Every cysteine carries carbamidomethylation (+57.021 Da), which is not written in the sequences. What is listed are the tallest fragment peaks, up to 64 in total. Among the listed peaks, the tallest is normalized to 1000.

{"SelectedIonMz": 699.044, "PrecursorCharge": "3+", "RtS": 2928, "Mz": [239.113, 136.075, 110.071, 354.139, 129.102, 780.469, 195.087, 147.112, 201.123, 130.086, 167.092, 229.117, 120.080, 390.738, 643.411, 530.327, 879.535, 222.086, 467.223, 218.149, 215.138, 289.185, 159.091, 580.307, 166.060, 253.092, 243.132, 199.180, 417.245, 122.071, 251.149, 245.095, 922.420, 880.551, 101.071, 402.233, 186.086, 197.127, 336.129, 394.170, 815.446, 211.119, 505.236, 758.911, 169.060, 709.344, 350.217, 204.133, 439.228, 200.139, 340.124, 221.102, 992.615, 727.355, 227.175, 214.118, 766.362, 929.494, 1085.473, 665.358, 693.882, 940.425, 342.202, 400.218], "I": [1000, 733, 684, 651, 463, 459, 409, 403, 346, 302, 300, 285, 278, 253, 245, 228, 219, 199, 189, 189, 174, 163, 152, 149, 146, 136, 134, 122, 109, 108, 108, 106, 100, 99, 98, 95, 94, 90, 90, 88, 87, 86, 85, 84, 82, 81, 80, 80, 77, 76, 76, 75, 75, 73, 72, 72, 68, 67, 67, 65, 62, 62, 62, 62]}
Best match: not identified
Neutral mass: 2094.110 Da

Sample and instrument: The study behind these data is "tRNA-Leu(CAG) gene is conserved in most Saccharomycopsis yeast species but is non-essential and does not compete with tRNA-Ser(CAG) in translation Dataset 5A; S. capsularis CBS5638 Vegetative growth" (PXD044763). The analysed material came from Saccharomycopsis capsularis. Enzymatic digestion was performed using trypsin. Data were collected with HCD fragmentation on Q Exactive.